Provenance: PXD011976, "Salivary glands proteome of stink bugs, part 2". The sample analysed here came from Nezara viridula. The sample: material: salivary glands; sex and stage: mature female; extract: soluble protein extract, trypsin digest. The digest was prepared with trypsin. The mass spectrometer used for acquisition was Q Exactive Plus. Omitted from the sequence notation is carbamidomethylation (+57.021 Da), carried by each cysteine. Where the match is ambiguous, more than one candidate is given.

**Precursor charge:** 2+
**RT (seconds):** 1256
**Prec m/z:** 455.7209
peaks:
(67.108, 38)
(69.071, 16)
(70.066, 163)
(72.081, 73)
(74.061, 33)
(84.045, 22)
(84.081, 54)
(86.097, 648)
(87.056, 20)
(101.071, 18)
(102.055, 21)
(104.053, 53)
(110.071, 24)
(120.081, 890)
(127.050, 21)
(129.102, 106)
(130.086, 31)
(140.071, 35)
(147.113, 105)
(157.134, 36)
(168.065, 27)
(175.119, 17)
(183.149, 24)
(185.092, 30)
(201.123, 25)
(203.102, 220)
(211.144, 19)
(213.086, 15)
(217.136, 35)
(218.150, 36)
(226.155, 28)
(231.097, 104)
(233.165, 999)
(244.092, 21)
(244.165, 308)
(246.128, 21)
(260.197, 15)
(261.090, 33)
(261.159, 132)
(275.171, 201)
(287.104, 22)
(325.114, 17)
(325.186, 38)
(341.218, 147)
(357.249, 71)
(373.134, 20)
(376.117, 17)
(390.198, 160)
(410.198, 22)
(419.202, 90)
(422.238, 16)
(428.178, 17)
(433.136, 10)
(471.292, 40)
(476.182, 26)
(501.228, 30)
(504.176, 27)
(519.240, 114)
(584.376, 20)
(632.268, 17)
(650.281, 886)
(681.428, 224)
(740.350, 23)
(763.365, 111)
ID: FIMEN[Deamidated]GAK
ID confidence: very high
Modified residues: deamidation on N5
Elemental formula: C40H63N9O13S
Error: +0.7 ppm
Matched intensity: 69%
Bonds covered: 7 of 7
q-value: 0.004
Stretches of unproven order: none
Peak labels: 233.165 is a2 | 120.081 is immonium F | 650.281 is y6 | 86.097 is immonium L/I | 275.171 is y3 | 390.198 is y4 | 261.159 is b2 | 519.240 is y5 | 763.365 is y7 | 129.102 is y1-H2O | 147.113 is y1 | 84.081 is immonium K-NH3 | 104.053 is immonium M | 218.150 is y2 | 261.090 is internal ME | 130.086 is y1-NH3 | 501.228 is y5-H2O | 201.123 is y2-NH3 | 84.045 is immonium E-H2O | 102.055 is immonium E | 244.092 is internal N[Deamidated]GA | 373.134 is internal EN[Deamidated]GA | 376.117 is internal MEN[Deamidated] | 632.268 is y6-H2O | 433.136 is internal MEN[Deamidated]G